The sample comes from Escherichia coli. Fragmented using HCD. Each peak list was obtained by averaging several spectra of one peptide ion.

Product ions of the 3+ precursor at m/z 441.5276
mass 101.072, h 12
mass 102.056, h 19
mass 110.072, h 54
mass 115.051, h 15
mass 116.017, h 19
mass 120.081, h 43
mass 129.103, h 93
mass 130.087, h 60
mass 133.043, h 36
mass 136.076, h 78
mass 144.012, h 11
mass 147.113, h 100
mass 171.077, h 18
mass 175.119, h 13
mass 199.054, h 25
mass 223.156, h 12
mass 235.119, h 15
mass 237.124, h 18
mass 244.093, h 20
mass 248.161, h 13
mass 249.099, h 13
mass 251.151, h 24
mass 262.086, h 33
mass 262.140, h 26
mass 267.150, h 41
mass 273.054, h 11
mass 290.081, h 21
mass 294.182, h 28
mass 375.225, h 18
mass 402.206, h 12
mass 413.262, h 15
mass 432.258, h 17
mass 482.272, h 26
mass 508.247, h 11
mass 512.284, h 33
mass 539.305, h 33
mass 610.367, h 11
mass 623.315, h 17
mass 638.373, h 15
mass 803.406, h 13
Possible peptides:
* C[+57.0215]EETYQHLDK | confident, 99%
Mods: carbamidomethylation on C1
Elemental formula: C55H83N15O21S
Calculated mass: 1321.5609 Da
Bond coverage: 6 of 9
Stretches of unproven order: C1-E2, E3-T4, Y5-Q6
Peak identities: y1+ 147.113; y2+ 262.140; y3+ 375.225; y4+ 512.284; y6+ 803.406; y6++ 402.206; b2+ 290.081; y1-H2O+ 129.103; y1-NH3+ 130.087; y5-NH3+ 623.315; y8-H2O++ 508.247; a1+ 133.043; a2+ 262.086; int(HL-CO) 223.156; int(HL) 251.151; imm(Q) 101.072; imm(E) 102.056; imm(H) 110.072; imm(Y) 136.076